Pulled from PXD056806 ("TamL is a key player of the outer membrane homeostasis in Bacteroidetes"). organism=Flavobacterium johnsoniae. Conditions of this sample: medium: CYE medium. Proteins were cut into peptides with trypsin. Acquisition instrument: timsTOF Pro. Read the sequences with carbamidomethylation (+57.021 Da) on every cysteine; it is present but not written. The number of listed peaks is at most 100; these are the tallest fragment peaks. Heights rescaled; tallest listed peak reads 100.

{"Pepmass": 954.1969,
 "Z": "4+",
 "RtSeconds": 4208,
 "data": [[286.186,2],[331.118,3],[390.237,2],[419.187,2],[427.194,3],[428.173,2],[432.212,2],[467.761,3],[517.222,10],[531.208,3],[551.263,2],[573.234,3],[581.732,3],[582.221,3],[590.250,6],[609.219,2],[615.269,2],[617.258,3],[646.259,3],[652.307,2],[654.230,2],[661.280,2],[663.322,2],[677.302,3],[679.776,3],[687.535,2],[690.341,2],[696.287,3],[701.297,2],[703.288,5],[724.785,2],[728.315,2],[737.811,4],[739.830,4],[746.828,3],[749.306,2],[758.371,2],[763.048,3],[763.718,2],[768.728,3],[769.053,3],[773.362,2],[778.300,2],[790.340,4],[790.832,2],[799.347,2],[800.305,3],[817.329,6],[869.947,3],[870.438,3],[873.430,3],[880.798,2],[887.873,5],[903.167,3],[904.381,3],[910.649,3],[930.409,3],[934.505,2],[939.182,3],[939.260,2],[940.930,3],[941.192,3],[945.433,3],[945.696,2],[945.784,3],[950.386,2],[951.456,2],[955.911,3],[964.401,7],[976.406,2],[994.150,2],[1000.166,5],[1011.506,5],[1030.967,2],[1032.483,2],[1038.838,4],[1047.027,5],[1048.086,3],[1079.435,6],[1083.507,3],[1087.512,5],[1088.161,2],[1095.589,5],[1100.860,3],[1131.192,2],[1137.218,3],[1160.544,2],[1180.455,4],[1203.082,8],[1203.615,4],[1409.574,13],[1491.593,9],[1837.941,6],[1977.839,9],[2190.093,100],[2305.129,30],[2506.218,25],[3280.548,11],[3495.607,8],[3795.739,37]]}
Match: TAESQDANFDTQTTNPANAVNSVIYNDYIHESRK
Probability correct: 90%
Mods: none
Calculated mass: 3812.7514 Da
Precursor error: +1.9 ppm
Backbone bonds with an ion: 13 of 33
Measured neutral mass: 3812.758 Da
Identified fragments:
286.186	y2-NH3
517.222	b5
703.288	b7
768.728	y20³⁺
800.305	b8-NH3
817.329	b8
964.401	b9
1011.506	y17²⁺
1047.027	y18²⁺
1079.435	b10
1180.455	b11
1203.082	y21²⁺
1409.574	b13
1977.839	b19
2190.093	y19
2506.218	y22
3280.548	y29-NH3
3495.607	y31-NH3